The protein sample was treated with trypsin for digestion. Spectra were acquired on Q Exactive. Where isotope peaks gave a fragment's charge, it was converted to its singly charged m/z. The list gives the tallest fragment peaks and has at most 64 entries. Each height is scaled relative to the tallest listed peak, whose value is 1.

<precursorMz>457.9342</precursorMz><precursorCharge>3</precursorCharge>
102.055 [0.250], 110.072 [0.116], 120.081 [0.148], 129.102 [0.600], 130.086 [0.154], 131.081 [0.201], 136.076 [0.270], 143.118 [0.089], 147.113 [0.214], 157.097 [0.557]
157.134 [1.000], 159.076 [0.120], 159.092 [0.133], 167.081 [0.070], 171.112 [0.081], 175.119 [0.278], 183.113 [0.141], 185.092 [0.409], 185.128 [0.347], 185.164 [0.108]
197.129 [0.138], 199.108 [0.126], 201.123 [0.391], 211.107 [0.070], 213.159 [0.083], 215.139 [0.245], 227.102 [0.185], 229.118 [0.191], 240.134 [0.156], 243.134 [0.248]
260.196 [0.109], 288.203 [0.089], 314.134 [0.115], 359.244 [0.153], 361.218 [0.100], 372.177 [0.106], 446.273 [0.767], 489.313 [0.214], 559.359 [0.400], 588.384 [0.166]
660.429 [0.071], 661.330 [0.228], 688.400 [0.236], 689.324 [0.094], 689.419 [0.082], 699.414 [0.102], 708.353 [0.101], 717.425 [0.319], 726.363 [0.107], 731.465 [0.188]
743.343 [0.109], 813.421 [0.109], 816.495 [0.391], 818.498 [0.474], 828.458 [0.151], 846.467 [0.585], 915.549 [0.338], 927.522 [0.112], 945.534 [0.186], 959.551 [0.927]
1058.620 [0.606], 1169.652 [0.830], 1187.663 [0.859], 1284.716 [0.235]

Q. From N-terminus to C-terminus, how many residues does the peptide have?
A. A total of 12 residues.

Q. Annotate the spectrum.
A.
  157.13 a2
  959.55 y8
  1187.66 y10
  1169.65 y10-H2O
  1058.62 y9
  846.47 y7
  185.13 b2
  717.43 y6
  175.12 y1
  102.06 immonium E
  489.31 y4
  588.38 y5
  828.46 y7-H2O
  372.18 internal-LEE
  699.41 y6-H2O
  361.22 y3

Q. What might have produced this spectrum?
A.
  ALEVLEEVKVSR	99%

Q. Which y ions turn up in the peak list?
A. y1, y3, y4, y5, y6, y7, y8, y9 and y10.

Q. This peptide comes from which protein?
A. Uncharacterized protein (NEMVEDRAFT_v1g160314, A7RLY5), residues 130 to 141.

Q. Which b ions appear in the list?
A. b2.